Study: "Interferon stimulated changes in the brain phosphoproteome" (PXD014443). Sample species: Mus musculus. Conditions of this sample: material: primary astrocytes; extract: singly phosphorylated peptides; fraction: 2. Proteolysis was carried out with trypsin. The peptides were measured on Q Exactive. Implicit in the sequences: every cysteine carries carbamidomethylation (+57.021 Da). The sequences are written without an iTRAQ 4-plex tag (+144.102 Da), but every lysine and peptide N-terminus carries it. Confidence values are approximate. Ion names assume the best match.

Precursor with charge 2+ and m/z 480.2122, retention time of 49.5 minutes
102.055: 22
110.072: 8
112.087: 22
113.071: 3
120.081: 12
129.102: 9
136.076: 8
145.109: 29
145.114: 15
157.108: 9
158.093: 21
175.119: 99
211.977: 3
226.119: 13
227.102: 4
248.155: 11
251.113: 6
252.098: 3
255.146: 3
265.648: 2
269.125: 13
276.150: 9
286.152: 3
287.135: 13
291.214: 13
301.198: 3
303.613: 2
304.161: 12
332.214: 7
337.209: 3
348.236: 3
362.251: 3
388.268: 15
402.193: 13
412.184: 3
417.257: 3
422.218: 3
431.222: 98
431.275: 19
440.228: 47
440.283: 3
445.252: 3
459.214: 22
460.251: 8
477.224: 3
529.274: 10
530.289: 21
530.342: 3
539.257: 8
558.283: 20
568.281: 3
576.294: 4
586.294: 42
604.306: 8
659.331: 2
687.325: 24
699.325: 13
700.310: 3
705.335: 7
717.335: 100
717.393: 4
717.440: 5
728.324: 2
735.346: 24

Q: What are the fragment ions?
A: 175.119 y1; 304.161 y2; 460.251 y4; 276.150 b1; 157.108 y1-H2O; 158.093 y1-NH3; 286.152 y2-H2O; 287.135 y2-NH3; 529.274 y5-H3PO4; 586.294 y6-H3PO4; 402.193 b3-H3PO4; 459.214 b4-H3PO4; 558.283 b5-H3PO4; 687.325 b6-H3PO4; 248.155 a1; 431.222 prec-H3PO4²⁺; 102.055 Imm-E; 112.087 Imm-R-NH3; 145.109 cleaved tag

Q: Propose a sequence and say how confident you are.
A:
1. MGS[+79.9663]GVER, confident

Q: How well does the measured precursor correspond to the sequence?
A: Calc. m/z 480.2105, error +3.5 ppm.

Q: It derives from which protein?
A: Heterogeneous nuclear ribonucleoprotein M (Hnrnpm, Q9D0E1), residues 510 to 516.